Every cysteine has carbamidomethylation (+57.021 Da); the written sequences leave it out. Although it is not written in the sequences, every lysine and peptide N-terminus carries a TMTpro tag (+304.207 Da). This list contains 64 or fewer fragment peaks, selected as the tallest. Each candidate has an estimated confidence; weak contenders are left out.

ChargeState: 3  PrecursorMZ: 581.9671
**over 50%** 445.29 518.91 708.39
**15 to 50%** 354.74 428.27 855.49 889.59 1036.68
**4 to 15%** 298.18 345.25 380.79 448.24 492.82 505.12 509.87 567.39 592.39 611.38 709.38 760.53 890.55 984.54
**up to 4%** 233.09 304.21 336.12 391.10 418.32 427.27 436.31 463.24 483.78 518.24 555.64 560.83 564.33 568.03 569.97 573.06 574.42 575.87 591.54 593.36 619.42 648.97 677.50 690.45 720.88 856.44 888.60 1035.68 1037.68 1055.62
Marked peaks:
354.74 → y(6) 2+
418.32 → b(1)
428.27 → y(7) 2+
436.31 → b(6)-H2O 2+
445.29 → b(6) 2+
448.24 → y(4)
483.78 → y(8)-H2O 2+
492.82 → y(8) 2+
509.87 → b(7)-H2O 2+
518.91 → b(7) 2+
567.39 → b(8) 2+
574.42 → b(3)-H2O
592.39 → b(3)
593.36 → b(3) iso1
611.38 → y(5)
648.97 → b(9) 2+
677.50 → b(10) 2+
708.39 → y(6)
709.38 → y(6) iso1
760.53 → b(5)
855.49 → y(7)
856.44 → y(7) iso1
889.59 → b(6)
890.55 → b(6) iso1
984.54 → y(8)
1036.68 → b(7)
1037.68 → b(7) iso1
Sequence: LSSPAEFPYGSER
Confidence: 0.99
Modified residues: only the fixed ones
Molecular formula: C72[13C]7H119N17[15N]2O25
Monoisotopic mass: 1742.8800 Da
Share of listed intensity explained: 89%
Cleavages seen: 8 of 12
From protein: dCTP deaminase, dUMP-forming (dcd, A0A5P2D2E3)
Residues: 154-166
Taxon: Streptomyces venezuelae
Precursor neutral mass: 1742.879 Da

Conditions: organism=Streptomyces venezuelae. The sample: strain: NRRL B-65442; material: mycelium from agar colonies; time: 5 days; mixed channels: wild type and mtrA deletion, each on MYM agar and R2YE agar; genome: NZ_CP018074.1. Digestion protease: trypsin. Acquisition details: instrument Orbitrap Eclipse, fragmentation CID. The fragment scans are low resolution (about ±0.5 m/z).